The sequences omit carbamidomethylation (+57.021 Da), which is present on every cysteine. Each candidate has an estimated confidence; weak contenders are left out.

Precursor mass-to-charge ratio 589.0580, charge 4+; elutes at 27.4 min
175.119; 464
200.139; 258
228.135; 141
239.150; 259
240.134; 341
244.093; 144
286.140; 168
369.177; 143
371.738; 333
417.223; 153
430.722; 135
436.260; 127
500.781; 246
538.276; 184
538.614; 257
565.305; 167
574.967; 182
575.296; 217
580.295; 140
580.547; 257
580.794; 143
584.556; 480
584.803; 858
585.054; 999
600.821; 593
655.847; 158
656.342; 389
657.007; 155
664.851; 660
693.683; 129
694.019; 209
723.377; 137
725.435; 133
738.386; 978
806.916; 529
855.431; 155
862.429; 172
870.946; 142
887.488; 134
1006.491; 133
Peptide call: QKENIQHFQAEEEANLLRR
Confidence in the match: 99%
Molecular formula: C100H161N33O33; Matched intensity: 80%; Backbone bonds with an ion: 10 of 18; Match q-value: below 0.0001; Protein match: Serine/threonine-protein kinase TAO1 (Taok1, Q5F2E8); Organism: Mus musculus; Observed mass: 2352.203 Da
Fragment matches:
precursor-NH3 4+ iso1: 585.05
y12 2+: 738.39
precursor-NH3 4+: 584.80
y11 2+: 664.85
y10 2+: 600.82
y13 2+: 806.92
precursor-H2O 4+: 584.56
y1: 175.12
y11-NH3 2+: 656.34
b2-NH3: 240.13
y6 2+: 371.74
b2-H2O: 239.15
internal NI-CO: 200.14
y13 3+ iso1: 538.61
y8 2+: 500.78
y13 3+: 538.28
y14-NH3 2+: 862.43
y9 2+: 565.31
y11-H2O 2+: 655.85
internal EN: 244.09
b3-NH3: 369.18
y14 2+: 870.95
internal NI: 228.14
b6-H2O: 723.38
b7-H2O 2+: 430.72
y7 2+: 436.26

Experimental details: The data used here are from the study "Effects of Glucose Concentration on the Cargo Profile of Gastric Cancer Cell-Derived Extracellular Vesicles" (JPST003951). Organism(s): Mus musculus. The study asks how glucose availability shapes the cargo of extracellular vesicles released by gastric cancer cells. GAN-KP mouse gastric cancer cells were cultured in normal glucose, high glucose or long-term high glucose (a model of chronic diabetes), and EVs from the conditioned media were profiled by proteomics and transcriptomics. Experimental condition: strain: GAN-KP gastric cancer cells; material: extracellular vesicles from conditioned medium. enzyme=trypsin. The instrument was Q Exactive.